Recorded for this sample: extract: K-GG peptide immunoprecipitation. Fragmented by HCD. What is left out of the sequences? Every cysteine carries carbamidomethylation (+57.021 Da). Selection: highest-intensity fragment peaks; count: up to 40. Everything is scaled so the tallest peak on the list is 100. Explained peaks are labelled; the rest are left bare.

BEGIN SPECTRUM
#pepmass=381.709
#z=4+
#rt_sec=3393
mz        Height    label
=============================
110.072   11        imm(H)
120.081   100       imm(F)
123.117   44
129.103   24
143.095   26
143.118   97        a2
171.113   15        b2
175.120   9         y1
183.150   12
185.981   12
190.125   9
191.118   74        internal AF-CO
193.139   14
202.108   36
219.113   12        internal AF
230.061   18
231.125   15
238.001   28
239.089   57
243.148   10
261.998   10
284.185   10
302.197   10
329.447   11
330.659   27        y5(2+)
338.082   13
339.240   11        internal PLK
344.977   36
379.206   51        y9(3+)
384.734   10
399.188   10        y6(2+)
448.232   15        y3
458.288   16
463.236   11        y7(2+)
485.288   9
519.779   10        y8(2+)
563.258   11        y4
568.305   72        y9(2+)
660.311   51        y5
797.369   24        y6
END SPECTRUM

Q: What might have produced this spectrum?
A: GLAFPLKHPDSWR
Posterior probability: 99%
Close rivals: none

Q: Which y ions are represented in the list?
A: y1, y3, y4, y5, y6, y7, y8 and y9.

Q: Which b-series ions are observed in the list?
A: b2.